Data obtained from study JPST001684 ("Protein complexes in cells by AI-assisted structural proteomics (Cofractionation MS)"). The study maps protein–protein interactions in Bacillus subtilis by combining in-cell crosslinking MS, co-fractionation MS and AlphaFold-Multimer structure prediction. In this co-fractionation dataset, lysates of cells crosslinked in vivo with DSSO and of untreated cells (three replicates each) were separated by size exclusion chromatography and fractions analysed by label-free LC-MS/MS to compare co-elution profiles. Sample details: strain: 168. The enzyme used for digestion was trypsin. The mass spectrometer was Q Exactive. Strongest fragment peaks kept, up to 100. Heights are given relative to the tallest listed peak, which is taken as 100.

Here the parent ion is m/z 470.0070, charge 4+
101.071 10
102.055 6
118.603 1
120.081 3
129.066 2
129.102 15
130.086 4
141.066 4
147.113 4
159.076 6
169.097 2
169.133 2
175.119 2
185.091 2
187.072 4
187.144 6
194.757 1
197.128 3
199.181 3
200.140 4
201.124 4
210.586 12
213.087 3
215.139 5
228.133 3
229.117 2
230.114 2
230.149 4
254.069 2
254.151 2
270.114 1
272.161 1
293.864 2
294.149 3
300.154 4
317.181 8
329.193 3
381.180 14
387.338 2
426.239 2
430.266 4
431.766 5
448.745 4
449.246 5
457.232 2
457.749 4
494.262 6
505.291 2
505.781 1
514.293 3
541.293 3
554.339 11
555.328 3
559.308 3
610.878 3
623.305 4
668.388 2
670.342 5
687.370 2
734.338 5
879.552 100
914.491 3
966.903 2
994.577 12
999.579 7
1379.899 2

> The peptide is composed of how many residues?
Its length is 16 residues.

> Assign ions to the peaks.
147.113: y1, 294.149: y2, 381.180: y3, 494.262: y4, 623.305: y5, 200.140: b2, 914.491: b8, 457.749: b8^2, 514.293: b9^2, 129.102: y1-18, 130.086: y1-17, 230.149: y2-64, 317.181: y3-64, 430.266: y4-64, 559.308: y5-64, 687.370: y6-64, 734.338: y6-17, 426.239: b4-17, 448.745: b8-18^2, 505.291: b9-18^2, 505.781: b9-17^2, 101.071: imm Q, 102.055: imm E, 449.246: b8-18^2 M+1

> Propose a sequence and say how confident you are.
* AKKDELQTIVQELSM[+15.9949]K (confidence 99%)

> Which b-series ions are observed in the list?
b2, b8 and b9.

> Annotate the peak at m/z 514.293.
The m/z 514.293 peak is b9^2, meaning the first 9 residues (AKKDELQTI), charge 2+.

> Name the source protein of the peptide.
Chaperone protein DnaK (dnaK, P17820), residues 556 to 571.

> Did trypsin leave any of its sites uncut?
2, after K2 and K3.